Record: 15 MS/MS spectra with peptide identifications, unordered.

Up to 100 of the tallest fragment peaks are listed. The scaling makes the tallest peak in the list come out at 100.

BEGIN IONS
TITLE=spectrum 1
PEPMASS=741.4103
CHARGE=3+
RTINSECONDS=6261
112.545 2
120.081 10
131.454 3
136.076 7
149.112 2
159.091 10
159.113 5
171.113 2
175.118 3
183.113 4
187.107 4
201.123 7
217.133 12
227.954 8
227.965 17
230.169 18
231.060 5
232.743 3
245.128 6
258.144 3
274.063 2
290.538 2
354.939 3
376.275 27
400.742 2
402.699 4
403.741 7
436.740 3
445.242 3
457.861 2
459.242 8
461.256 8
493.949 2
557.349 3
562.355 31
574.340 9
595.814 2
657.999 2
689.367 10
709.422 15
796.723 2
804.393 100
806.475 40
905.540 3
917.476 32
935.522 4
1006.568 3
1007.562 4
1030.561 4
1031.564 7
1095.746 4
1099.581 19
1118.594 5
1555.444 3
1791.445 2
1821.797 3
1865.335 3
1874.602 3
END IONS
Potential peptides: {"[TMT6plex]-GSSLDDILSVAEPFWK[TMT6plex]": "high"}
Mods: a TMT 6/10/11-plex tag on the N-terminus and a TMT 6/10/11-plex tag on K16; Monoisotopic mass: 2221.2036 Da; Precursor error: +2.4 ppm; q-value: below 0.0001
Fragment annotation: 120.081: immonium F | 159.091: immonium W | 159.113: int SV-CO | 171.113: int VA | 183.113: int SL-H2O | 187.107: int SV | 201.123: int SL | 217.133: int PF-CO | 230.169: cleaved tag | 231.060: int DD | 245.128: int PF | 258.144: int SVA | 376.275: y1 | 403.741: y4++ | 461.256: b3 | 562.355: y2 | 574.340: b4 | 689.367: b5 | 709.422: y3 | 804.393: b6 | 806.475: y4 | 917.476: b7 | 935.522: y5 | 1030.561: b8 | 1099.581: b9-H2O

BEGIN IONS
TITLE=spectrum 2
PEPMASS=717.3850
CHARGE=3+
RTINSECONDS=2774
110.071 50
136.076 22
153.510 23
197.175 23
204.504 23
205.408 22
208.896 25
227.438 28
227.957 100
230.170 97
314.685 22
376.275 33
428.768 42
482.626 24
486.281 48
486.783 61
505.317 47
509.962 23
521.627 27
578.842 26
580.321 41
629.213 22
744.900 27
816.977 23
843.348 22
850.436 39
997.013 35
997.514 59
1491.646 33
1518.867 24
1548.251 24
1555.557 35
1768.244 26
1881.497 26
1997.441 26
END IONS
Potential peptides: {"[TMT6plex]-GK[TMT6plex]PDDSELSEEEK[TMT6plex]": "fairly high"}
Mods: a TMT 6/10/11-plex tag on the N-terminus, a TMT 6/10/11-plex tag on K2 and a TMT 6/10/11-plex tag on K13; Monoisotopic mass: 2149.1359 Da; Precursor error: -1.3 ppm; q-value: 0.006
Fragment annotation: 230.170: cleaved tag | 376.275: y1 | 428.768: b4++ | 486.281: b5++ | 505.317: y2 | 850.436: y5

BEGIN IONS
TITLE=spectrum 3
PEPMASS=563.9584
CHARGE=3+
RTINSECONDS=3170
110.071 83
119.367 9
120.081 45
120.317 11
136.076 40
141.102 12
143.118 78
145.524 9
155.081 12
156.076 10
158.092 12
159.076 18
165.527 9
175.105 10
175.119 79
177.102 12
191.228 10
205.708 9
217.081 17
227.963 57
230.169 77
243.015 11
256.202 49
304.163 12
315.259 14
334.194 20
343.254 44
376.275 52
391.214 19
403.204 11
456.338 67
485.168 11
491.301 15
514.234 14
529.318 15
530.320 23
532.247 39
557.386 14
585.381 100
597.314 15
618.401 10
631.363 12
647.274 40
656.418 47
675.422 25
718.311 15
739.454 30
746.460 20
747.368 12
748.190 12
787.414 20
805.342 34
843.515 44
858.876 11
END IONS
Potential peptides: {"[TMT6plex]-LLEATQSADENNR": "high"}
Mods: a TMT 6/10/11-plex tag on the N-terminus; Monoisotopic mass: 1688.8532 Da; Precursor error: +0.1 ppm; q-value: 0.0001
Fragment annotation: 158.092: y1-NH3 | 175.119: y1 | 230.169: cleaved tag | 315.259: a1 | 343.254: b1 | 403.204: y3 | 456.338: b2 | 514.234: y4-H2O | 532.247: y4 | 557.386: a3 | 585.381: b3 | 647.274: y5 | 656.418: b4 | 718.311: y6 | 739.454: b5-H2O | 805.342: y7

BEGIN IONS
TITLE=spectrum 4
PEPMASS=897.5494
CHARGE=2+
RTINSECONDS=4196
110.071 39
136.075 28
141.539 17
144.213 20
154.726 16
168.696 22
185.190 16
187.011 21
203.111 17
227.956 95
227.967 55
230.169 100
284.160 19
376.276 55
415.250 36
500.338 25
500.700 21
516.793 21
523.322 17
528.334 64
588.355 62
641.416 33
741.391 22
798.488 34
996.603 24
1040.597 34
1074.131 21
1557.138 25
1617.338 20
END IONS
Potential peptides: {"[TMT6plex]-ANIILGGQPLPDK[TMT6plex]": "high"}
Mods: a TMT 6/10/11-plex tag on the N-terminus and a TMT 6/10/11-plex tag on K13; Monoisotopic mass: 1793.0817 Da; Precursor error: +1.4 ppm; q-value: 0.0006
Fragment annotation: 230.169: cleaved tag | 376.276: y1 | 415.250: b2 | 500.338: a3 | 528.334: b3 | 588.355: y3 | 641.416: b4 | 798.488: y5 | 996.603: b8 | 1040.597: y8

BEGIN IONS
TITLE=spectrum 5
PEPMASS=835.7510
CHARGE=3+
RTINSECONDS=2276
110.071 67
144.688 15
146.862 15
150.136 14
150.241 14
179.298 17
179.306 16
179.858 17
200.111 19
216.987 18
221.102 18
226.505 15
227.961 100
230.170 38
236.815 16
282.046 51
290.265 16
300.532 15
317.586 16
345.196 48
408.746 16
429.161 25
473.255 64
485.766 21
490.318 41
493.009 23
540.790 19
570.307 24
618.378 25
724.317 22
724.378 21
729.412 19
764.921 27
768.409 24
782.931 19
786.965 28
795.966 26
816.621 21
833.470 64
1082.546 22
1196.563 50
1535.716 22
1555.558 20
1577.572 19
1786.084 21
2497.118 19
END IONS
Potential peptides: {"[TMT6plex]-DQPPTPSEDPNQHSQQGGK[TMT6plex]": "high"}
Mods: a TMT 6/10/11-plex tag on the N-terminus and a TMT 6/10/11-plex tag on K19; Monoisotopic mass: 2504.2297 Da; Precursor error: +0.6 ppm; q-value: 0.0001
Fragment annotation: 110.071: immonium H | 230.170: cleaved tag | 345.196: b1 | 429.161: int PSED | 473.255: b2 | 485.766: y7++ | 490.318: y3 | 540.790: y8-H2O++ | 570.307: b3 | 618.378: y4 | 729.412: y5-NH3 | 768.409: b5 | 833.470: y6 | 1196.563: b9 | 1535.716: b12

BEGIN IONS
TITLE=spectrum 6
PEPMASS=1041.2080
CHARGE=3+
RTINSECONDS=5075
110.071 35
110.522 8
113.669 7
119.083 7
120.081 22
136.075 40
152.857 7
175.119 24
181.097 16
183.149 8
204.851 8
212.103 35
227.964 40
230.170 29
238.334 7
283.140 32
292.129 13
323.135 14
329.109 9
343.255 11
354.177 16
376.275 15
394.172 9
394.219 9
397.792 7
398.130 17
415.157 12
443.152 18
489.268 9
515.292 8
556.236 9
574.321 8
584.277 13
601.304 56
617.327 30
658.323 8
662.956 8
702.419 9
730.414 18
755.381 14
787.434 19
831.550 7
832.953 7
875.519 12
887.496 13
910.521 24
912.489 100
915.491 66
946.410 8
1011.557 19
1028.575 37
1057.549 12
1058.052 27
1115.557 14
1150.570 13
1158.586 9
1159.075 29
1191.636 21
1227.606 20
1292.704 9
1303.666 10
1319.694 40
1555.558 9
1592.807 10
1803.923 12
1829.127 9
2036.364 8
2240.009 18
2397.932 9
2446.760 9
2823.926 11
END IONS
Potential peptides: {"[TMT6plex]-MQQLGQIYQPNAASGFFVPTLPSNQR": "fairly high"}
Mods: a TMT 6/10/11-plex tag on the N-terminus; Monoisotopic mass: 3120.6018 Da; Precursor error: +0.1 ppm; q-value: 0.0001
Fragment annotation: 120.081: immonium F | 136.075: immonium Y | 175.119: y1 | 212.103: int PN | 230.170: cleaved tag | 283.140: int PNA | 292.129: int YQ | 354.177: int PNAA | 489.268: b2 | 584.277: y5-NH3 | 601.304: y5 | 617.327: b3 | 702.419: a4 | 730.414: b4 | 787.434: b5 | 887.496: a6 | 912.489: y8 | 915.491: b6 | 1011.557: y9 | 1028.575: b7 | 1191.636: b8 | 1319.694: b9

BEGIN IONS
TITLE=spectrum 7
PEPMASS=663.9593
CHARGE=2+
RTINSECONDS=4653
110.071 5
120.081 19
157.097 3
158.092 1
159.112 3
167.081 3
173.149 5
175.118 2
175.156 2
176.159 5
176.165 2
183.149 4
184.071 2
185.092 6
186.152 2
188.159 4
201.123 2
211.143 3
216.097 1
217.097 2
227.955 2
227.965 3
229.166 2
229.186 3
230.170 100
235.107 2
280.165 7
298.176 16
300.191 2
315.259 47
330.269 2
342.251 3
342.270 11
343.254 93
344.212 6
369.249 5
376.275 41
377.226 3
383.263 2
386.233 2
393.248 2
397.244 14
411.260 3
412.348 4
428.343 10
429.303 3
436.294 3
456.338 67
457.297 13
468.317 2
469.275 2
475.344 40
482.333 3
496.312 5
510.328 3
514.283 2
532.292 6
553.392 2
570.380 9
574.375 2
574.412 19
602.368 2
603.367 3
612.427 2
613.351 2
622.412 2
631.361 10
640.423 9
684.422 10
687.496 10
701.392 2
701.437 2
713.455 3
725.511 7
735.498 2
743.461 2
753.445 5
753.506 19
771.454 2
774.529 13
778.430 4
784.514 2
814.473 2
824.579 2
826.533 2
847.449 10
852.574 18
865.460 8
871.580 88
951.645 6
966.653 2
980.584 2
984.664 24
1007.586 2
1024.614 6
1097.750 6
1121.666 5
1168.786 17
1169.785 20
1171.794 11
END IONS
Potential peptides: {"[TMT6plex]-ILPSLVVK[TMT6plex]": "high"}
Mods: a TMT 6/10/11-plex tag on the N-terminus and a TMT 6/10/11-plex tag on K8; Monoisotopic mass: 1325.9052 Da; Precursor error: -0.9 ppm; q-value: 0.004
Fragment annotation: 157.097: int PS-CO | 167.081: int PS-H2O | 183.149: int LP-CO | 185.092: int PS | 201.123: int SL | 211.143: int LP | 230.170: cleaved tag | 280.165: int LPS-H2O | 298.176: int LPS | 300.191: int SLV | 315.259: a1 | 343.254: b1 | 376.275: y1 | 397.244: int PSLV | 411.260: int LPSL | 428.343: a2 | 436.294: y6++ | 456.338: b2 | 475.344: y2 | 496.312: int PSLVV | 553.392: b3 | 574.412: y3 | 612.427: a4 | 622.412: b4-H2O | 640.423: b4 | 687.496: y4 | 725.511: a5 | 735.498: b5-H2O | 753.506: b5 | 774.529: y5 | 824.579: a6 | 852.574: b6 | 871.580: y6 | 951.645: b7 | 966.653: y7-H2O | 984.664: y7

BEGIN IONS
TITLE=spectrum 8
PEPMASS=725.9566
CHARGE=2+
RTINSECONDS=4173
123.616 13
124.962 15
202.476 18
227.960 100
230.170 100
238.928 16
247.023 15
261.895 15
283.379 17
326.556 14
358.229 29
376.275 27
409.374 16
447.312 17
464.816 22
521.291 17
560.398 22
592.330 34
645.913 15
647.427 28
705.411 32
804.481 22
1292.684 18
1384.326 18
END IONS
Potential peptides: {"[TMT6plex]-QYALVSLAK[TMT6plex]": "high"}
Mods: a TMT 6/10/11-plex tag on the N-terminus and a TMT 6/10/11-plex tag on K9; Monoisotopic mass: 1449.8961 Da; Precursor error: +1.8 ppm; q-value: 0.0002
Fragment annotation: 230.170: cleaved tag | 358.229: b1 | 376.275: y1 | 447.312: y2 | 521.291: b2 | 560.398: y3 | 592.330: b3 | 647.427: y4 | 705.411: b4 | 804.481: b5

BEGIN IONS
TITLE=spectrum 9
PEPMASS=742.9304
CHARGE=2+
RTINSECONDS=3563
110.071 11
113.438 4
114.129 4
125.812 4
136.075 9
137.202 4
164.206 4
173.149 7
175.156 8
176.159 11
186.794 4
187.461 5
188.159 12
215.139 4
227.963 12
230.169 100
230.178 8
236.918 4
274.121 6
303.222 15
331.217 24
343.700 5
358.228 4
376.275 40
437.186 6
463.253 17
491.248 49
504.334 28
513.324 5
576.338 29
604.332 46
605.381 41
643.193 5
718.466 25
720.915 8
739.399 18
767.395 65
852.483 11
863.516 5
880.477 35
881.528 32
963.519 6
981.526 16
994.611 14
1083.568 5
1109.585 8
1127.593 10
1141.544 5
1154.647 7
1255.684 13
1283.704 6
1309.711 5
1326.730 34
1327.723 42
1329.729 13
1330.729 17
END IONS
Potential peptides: {"[TMT6plex]-TC[Carbamidomethyl]LYLTQK[TMT6plex]": "high"}
Mods: a TMT 6/10/11-plex tag on the N-terminus, carbamidomethylation on C2 and a TMT 6/10/11-plex tag on K8; Monoisotopic mass: 1483.8474 Da; Precursor error: -0.8 ppm; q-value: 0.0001
Fragment annotation: 136.075: immonium Y | 215.139: int LT | 230.169: cleaved tag | 274.121: int C[Carbamidomethyl]L | 303.222: a1 | 331.217: b1 | 376.275: y1 | 437.186: int C[Carbamidomethyl]LY | 463.253: a2 | 491.248: b2 | 504.334: y2 | 576.338: a3 | 604.332: b3 | 605.381: y3 | 718.466: y4 | 739.399: a4 | 767.395: b4 | 852.483: a5 | 863.516: y5-H2O | 880.477: b5 | 881.528: y5 | 963.519: b6-H2O | 981.526: b6 | 994.611: y6 | 1109.585: b7 | 1154.647: y7

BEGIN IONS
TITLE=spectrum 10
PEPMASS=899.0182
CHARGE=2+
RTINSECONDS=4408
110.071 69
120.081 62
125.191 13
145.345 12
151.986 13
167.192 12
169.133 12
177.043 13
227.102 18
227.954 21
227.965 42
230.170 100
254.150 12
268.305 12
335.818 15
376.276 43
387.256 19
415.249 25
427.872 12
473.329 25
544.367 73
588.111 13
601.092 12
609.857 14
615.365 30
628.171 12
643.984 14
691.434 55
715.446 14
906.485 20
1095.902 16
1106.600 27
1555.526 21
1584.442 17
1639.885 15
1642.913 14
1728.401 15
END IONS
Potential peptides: {"[TMT6plex]-GQLSFGSTVFPAK[TMT6plex]": "high"}
Mods: a TMT 6/10/11-plex tag on the N-terminus and a TMT 6/10/11-plex tag on K13; Monoisotopic mass: 1796.0238 Da; Precursor error: -1.1 ppm; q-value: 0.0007
Fragment annotation: 120.081: immonium F | 230.170: cleaved tag | 376.276: y1 | 387.256: a2 | 415.249: b2 | 544.367: y3 | 615.365: b4 | 691.434: y4 | 906.485: b7 | 1106.600: b9

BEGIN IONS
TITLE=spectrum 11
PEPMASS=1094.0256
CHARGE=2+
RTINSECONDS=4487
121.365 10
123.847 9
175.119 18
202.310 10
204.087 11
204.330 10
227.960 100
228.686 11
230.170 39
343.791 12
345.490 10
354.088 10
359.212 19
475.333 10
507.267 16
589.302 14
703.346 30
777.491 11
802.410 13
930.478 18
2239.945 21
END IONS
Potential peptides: {"[TMT6plex]-ETENVQSYEEIENAFR": "fairly high"}
Mods: a TMT 6/10/11-plex tag on the N-terminus; Monoisotopic mass: 2186.0330 Da; Precursor error: +1.6 ppm; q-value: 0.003
Fragment annotation: 175.119: y1 | 230.170: cleaved tag | 359.212: b1 | 507.267: y4 | 589.302: b3 | 703.346: b4 | 802.410: b5 | 930.478: b6

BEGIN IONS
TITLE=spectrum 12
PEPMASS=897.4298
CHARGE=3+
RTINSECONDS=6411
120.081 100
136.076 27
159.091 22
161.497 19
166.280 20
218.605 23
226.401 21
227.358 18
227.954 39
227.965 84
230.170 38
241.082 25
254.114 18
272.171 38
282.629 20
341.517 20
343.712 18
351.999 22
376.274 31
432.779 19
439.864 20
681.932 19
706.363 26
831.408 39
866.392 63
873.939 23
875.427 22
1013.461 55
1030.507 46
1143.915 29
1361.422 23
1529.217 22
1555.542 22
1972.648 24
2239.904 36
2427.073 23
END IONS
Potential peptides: {"[TMT6plex]-EFAEC[Carbamidomethyl]FLEELYAQSSWQAPR": "fairly high"}
Mods: a TMT 6/10/11-plex tag on the N-terminus and carbamidomethylation on C5; Monoisotopic mass: 2689.2685 Da; Precursor error: -0.4 ppm; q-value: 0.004
Fragment annotation: 120.081: immonium F | 136.076: immonium Y | 159.091: immonium W | 230.170: cleaved tag | 272.171: y2 | 706.363: b4 | 831.408: y7 | 866.392: b5 | 1013.461: b6 | 1030.507: y9

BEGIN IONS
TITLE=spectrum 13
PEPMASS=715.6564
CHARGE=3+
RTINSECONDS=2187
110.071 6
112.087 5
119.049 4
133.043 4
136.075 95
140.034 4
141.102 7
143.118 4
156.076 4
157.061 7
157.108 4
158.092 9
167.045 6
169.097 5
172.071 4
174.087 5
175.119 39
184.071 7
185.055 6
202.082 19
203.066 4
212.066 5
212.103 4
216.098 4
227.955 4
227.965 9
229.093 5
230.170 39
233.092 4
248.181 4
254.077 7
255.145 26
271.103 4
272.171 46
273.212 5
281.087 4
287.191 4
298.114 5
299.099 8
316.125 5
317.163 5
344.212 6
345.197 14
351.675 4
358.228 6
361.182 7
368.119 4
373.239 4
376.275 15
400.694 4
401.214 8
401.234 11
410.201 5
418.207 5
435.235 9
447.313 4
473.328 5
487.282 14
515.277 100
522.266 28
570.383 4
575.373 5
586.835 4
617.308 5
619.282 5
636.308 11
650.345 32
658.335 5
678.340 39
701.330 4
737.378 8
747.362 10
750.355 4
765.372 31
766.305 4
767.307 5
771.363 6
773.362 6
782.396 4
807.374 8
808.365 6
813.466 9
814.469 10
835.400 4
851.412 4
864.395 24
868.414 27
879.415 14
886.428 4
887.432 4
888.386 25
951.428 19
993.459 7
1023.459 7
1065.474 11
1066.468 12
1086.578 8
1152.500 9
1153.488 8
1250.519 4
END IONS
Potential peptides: {"[TMT6plex]-GGGNYSNNSNSGGNNSYPR": "high"}
Mods: a TMT 6/10/11-plex tag on the N-terminus; Monoisotopic mass: 2143.9470 Da; Precursor error: +0.2 ppm; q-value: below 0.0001
Fragment annotation: 112.087: immonium R-NH3 | 136.075: immonium Y | 157.108: y1-H2O | 158.092: y1-NH3 | 172.071: int GN | 174.087: int SN-CO | 175.119: y1 | 184.071: int SN-H2O | 202.082: int SN | 229.093: int NN | 230.170: cleaved tag | 255.145: y2-NH3 | 272.171: y2 | 287.191: b1 | 298.114: int SNN-H2O | 316.125: int SNN | 344.212: b2 | 373.239: a3 | 401.234: b3 | 418.207: y3-NH3 | 435.235: y3 | 487.282: a4 | 515.277: b4 | 522.266: y4 | 619.282: y5-NH3 | 636.308: y5 | 650.345: a5 | 678.340: b5 | 737.378: a6 | 747.362: b6-H2O | 750.355: y6 | 765.372: b6 | 807.374: y7 | 864.395: y8 | 879.415: b7 | 951.428: y9 | 993.459: b8 | 1065.474: y10 | 1152.500: y11

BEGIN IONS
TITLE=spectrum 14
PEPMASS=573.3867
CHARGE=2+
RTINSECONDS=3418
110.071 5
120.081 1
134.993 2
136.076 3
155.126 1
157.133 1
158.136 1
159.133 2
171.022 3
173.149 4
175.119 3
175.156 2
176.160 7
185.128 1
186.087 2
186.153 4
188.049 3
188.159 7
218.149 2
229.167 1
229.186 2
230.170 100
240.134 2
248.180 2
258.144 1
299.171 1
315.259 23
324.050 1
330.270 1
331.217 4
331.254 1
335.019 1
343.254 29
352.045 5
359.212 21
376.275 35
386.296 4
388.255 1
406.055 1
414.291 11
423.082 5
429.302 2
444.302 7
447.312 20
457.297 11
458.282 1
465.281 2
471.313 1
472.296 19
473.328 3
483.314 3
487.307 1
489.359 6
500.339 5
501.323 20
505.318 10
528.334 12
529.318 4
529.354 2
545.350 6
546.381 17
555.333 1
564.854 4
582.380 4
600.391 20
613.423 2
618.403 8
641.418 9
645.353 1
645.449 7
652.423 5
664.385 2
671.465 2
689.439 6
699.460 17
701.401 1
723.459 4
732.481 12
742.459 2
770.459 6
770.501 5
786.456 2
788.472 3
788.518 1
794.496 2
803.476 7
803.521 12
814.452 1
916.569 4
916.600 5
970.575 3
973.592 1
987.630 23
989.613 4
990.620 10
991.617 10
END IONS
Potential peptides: {"[TMT6plex]-LASVVAK[TMT6plex]": "high"}
Mods: a TMT 6/10/11-plex tag on the N-terminus and a TMT 6/10/11-plex tag on K7; Monoisotopic mass: 1144.7585 Da; Precursor error: +0.3 ppm; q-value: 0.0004
Fragment annotation: 230.170: cleaved tag | 240.134: int ASV-H2O | 258.144: int ASV | 315.259: a1 | 343.254: b1 | 376.275: y1 | 386.296: a2 | 414.291: b2 | 429.302: y2-H2O | 447.312: y2 | 473.328: a3 | 483.314: b3-H2O | 501.323: b3 | 529.354: y3-NH3 | 546.381: y3 | 582.380: b4-H2O | 600.391: b4 | 645.449: y4 | 671.465: a5 | 699.460: b5 | 732.481: y5 | 770.501: b6 | 803.521: y6

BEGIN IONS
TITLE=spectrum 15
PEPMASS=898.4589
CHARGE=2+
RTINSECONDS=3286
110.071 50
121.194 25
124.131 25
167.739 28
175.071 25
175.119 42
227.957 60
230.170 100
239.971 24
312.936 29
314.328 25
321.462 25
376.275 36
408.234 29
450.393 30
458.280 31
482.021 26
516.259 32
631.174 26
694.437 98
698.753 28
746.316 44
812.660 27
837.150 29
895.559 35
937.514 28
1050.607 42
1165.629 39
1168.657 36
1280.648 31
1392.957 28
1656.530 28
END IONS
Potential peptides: {"[TMT6plex]-GNDDDIQDGLVHIR": "fairly high"}
Mods: a TMT 6/10/11-plex tag on the N-terminus; Monoisotopic mass: 1794.9063 Da; Precursor error: -1.7 ppm; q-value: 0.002
Fragment annotation: 110.071: immonium H | 175.119: y1 | 230.170: cleaved tag | 408.234: y3-NH3 | 516.259: b3 | 694.437: y6 | 746.316: b5 | 937.514: y8 | 1050.607: y9 | 1165.629: y10 | 1280.648: y11

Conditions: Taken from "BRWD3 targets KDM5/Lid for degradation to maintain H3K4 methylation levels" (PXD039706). The analysed material came from Drosophila melanogaster. Sample conditions: material: embryos; time: 18-24 h after egg laying; extract: anti-HA immunoprecipitation; mixed conditions: BRWD3-HA IP and Oregon-R control IP, 3 replicates each. Digestion of the proteins employed trypsin. Spectra from Orbitrap Fusion, fragmentation method HCD.